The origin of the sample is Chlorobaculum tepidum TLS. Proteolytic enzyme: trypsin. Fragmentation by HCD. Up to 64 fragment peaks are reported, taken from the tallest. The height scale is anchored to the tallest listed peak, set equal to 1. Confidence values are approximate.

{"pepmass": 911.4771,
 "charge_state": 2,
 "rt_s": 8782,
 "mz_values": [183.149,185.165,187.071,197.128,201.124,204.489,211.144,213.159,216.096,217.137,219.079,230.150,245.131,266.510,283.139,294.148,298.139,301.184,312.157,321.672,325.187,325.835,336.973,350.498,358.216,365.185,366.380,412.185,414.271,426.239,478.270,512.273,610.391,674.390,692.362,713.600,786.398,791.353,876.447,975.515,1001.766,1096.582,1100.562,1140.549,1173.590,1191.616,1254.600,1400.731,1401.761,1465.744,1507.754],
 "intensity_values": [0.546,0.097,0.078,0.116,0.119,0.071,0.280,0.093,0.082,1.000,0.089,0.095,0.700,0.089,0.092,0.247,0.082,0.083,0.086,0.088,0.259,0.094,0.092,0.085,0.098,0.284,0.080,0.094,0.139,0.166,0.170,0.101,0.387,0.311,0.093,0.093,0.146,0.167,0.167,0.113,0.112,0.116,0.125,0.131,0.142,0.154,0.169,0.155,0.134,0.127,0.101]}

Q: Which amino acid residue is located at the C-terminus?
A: Lysine, written K.

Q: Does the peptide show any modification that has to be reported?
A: Yes, it is modified: oxidation on M15.

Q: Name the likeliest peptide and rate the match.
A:
- MILPINTYSDPVLAM[Oxidation]K (0.99)

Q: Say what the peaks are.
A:
217.137: a2
245.131: b2
610.391: y6-CH4SO
674.390: y6
365.185: y3
325.187: PIN internal
294.148: y2
478.270: y4
1254.600: y11
876.447: y8
1400.731: y13-CH4SO
414.271: y4-CH4SO
1140.549: y10
975.515: y9-CH4SO
358.216: b3
230.150: y2-CH4SO
312.157: DPV internal
301.184: y3-CH4SO

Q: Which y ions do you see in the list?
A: y2, y3, y4, y6, y8, y10 and y11.

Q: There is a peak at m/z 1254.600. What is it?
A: The peak at m/z 1254.600 is the ion y11, which here means the last 11 residues (NTYSDPVLAMK), charge 1+.

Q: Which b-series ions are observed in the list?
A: b2 and b3.

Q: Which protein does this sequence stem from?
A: Peptide deformylase (def, Q8KCG7), residues 1 to 16.